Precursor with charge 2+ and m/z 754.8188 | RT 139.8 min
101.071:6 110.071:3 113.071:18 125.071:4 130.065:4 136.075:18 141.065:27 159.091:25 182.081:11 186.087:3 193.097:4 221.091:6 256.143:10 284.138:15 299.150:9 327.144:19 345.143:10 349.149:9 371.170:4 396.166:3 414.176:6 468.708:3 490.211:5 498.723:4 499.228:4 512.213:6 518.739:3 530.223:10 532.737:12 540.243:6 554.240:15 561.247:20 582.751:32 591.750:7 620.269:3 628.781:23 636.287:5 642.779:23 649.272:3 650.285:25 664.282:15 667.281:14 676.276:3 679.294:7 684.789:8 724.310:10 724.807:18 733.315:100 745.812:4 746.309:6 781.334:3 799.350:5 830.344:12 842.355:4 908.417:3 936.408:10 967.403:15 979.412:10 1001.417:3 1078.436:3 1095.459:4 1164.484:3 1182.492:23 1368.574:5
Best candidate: (+43.01)-PWSQHYHQGYY
Confidence: near certain, 99%
Mods: carbamylation on the N-terminus
Monoisotopic mass: 1507.6269 Da
Cleavages seen: 10 of 10
Source protein: Heterogeneous nuclear ribonucleoprotein U (HNRNPU, Q00839)
Organism: Homo sapiens
Observed mass: 1507.623 Da
Residues whose order the peaks leave open: none
Matched peaks: 101.071 Imm-Q, 110.071 Imm-H, 113.071 a1, 136.075 Imm-Y, 141.065 b1, 159.091 Imm-W, 182.081 y1, 186.087 int QG, 193.097 int GY-CO, 221.091 int GY, 299.150 a2, 327.144 b2, 345.143 y2, 349.149 int QGY, 396.166 b3-H2O, 414.176 b3, 490.211 b7 2+, 512.213 y4-H2O, 530.223 y4, 554.240 b8 2+, 582.751 b9 2+, 591.750 y9 2+, 664.282 b10 2+, 667.281 y5, 676.276 y10-NH3 2+, 679.294 b5, 684.789 y10 2+, 745.812 precursor-H2O 2+, 746.309 precursor-NH3 2+, 830.344 y6, 842.355 b6, 967.403 y7, 979.412 b7, 1078.436 y8-NH3, 1095.459 y8, 1164.484 b9, 1182.492 y9, 1368.574 y10

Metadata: Biological source: Homo sapiens. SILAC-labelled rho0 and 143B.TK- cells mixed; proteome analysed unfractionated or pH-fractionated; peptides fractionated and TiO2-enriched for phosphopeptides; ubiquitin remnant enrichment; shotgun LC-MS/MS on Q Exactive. The sample: material: cells; strain: 143B.TK- and its rho0 derivative (mixed); method: SILAC labelling, Q Exactive; silac mix: rho0 cells versus parental 143B.TK- cells; fraction: pH 6. How were the ions fragmented? By HCD.